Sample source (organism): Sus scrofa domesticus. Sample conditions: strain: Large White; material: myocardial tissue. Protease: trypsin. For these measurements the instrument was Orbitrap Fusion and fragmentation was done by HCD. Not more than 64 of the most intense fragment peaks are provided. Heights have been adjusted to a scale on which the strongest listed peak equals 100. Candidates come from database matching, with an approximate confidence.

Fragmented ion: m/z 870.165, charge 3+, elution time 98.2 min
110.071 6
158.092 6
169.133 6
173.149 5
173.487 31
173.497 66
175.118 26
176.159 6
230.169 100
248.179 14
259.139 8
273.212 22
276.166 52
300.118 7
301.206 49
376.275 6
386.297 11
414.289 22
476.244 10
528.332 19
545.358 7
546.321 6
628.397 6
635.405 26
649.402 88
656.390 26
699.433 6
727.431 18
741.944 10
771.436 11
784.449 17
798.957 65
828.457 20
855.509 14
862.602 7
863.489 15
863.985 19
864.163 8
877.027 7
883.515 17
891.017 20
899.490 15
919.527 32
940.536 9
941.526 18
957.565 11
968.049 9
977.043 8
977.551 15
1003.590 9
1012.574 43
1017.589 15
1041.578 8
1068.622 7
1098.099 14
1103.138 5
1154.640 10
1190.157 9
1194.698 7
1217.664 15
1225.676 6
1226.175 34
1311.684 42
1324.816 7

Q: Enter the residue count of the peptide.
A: The peptide has 22 residues.

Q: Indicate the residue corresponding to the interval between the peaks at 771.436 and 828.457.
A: The spacing of 57.021 matches glycine (G), whose residue mass is 57.021.

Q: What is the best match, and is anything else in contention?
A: {"[+229.1629]-AINQAGVGK[+229.1629]PSDLAGPVVAETR": 0.99}

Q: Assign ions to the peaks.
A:
158.092 → y1-NH3
175.118 → y1
230.169 → tag ion
259.139 → y2-NH3
273.212 → a1
276.166 → y2
300.118 → internal-PSD
301.206 → b1
386.297 → a2
414.289 → b2
476.244 → y4
528.332 → b3
628.397 → a4
649.402 → b9^2+
656.390 → b4
699.433 → a5
727.431 → b5
771.436 → y7
784.449 → b6
798.957 → b12^2+
828.457 → y8
863.489 → y15^2+
863.985 → y15^2+ iso1
864.163 → p-H2O^3+
883.515 → b7
891.017 → b14^2+
899.490 → y9
919.527 → b15^2+
940.536 → b8
941.526 → y17^2+
968.049 → b16^2+
977.043 → y18^2+
977.551 → y18^2+ iso1
1012.574 → y10
1017.589 → b17^2+
1098.099 → y20^2+
1154.640 → y21^2+
1311.684 → y13

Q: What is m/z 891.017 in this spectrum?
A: mz=891.017; ion=b14^2+; description=the first 14 residues (AINQAGVGKPSDLA), charge 2+